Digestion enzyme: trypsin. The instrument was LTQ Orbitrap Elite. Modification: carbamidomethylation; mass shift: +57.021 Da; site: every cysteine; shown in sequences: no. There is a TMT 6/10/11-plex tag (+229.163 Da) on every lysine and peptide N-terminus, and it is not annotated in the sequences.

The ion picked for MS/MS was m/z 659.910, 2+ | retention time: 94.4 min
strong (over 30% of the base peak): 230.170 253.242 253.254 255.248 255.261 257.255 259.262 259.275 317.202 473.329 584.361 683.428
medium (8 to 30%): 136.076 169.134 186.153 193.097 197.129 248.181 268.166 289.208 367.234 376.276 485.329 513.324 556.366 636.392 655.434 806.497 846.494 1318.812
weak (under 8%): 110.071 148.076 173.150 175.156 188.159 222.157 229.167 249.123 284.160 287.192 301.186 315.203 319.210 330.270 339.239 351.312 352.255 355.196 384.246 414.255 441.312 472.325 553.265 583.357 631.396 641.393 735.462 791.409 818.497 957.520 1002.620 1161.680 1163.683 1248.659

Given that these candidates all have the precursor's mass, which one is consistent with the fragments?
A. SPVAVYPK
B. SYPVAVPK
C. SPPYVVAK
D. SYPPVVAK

Option A. How many b and y ions does each candidate match? 12 for A, 5 for B, 4 for C and 3 for D.

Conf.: firm, 99%
Peaks accounted for: imm(Y) at 136.076, whole tag at 230.170, internal-PVA at 268.166, a(1) at 289.208, b(1) at 317.202, internal-PVAV at 367.234, y(1) at 376.276, b(2) at 414.255, y(2) at 473.329, a(3) at 485.329, b(3) at 513.324, a(4) at 556.366, b(4) at 584.361, y(3) at 636.392, a(5) at 655.434, b(5) at 683.428, y(4) at 735.462, y(5) at 806.497, a(6) at 818.497, b(6) at 846.494, y(7) at 1002.620, precursor at 1318.812